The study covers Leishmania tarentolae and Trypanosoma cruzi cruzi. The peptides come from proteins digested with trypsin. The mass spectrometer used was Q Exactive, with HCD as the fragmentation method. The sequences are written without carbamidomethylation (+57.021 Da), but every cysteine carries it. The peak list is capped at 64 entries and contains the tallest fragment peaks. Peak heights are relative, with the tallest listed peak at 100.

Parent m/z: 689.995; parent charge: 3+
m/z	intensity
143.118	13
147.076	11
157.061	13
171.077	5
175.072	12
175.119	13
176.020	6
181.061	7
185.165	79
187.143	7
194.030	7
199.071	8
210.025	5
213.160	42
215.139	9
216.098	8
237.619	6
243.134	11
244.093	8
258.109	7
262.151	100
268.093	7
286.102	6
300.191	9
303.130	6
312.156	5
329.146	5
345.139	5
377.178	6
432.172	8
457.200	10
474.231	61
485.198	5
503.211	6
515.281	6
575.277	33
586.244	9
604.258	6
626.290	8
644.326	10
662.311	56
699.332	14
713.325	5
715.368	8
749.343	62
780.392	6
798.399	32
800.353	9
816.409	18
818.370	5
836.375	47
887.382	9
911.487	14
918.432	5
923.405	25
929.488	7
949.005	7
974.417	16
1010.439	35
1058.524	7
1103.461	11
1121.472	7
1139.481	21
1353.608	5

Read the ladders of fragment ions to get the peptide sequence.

The precursor has m/z 689.995 and charge 3+, which gives a neutral mass of 2066.963 Da.

Take water plus a proton (19.018) as the start and read the y series from the C-terminus:
y1 175.119: +156.101 = R
y2 262.151: +87.032 = S
y3 377.178: +115.027 = D
y4 474.231: +97.053 = P
y5 575.277: +101.046 = T
y6 662.311: +87.034 = S
y7 749.343: +87.032 = S
y8 836.375: +87.032 = S
y9 923.405: +87.030 = S
y10 1010.439: +87.034 = S
y11 1139.481: +129.042 = E
y13 1353.608: +214.127 = a gap (could be L/I + T, in either order)
Taking the last y ion from MH+ leaves 714.36 = a gap (residues unknown)

b ions, from the N-terminus, starting at a proton (1.007):
b2 213.160: +212.153 = a gap (could be L/I + V, in either order)
b3 300.191: +87.031 = S
b5 515.281: +215.090 = a gap (could be N + T, or Q + S, in either order)
b6 644.326: +129.045 = E
b7 715.368: +71.042 = A
b8 816.409: +101.041 = T
b9 929.488: +113.079 = L/I

These steps get as far as {212.153}S{215.090}EATLESSSSSTPDSR, leaving the gaps open. L = Leu or Ile.

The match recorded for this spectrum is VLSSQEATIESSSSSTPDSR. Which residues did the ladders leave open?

Gap 212.153 -> VL (212.152)
Gap 215.090 -> SQ (215.091)
Total: 2066.960 Da calculated, 2066.963 Da from the precursor.

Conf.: 99%
Matched peaks:
147.076 int(SS-CO)
157.061 int(SS-H2O)
175.072 int(SS)
175.119 y1
185.165 a2
187.143 int(TI-CO)
213.160 b2
215.139 int(TI)
216.098 int(SQ)
237.619 y4^2
243.134 int(IE)
258.109 int(QE)
262.151 y2
300.191 b3
303.130 int(SSQ)
329.146 int(QEA)
345.139 int(SQE)
377.178 y3
432.172 int(SSQE)
457.200 y4-NH3
474.231 y4
515.281 b5
575.277 y5
644.326 b6
662.311 y6
715.368 b7
749.343 y7
798.399 b8-H2O
816.409 b8
818.370 y8-H2O
836.375 y8
911.487 b9-H2O
923.405 y9
929.488 b9
1010.439 y10
1121.472 y11-H2O
1139.481 y11
1353.608 y13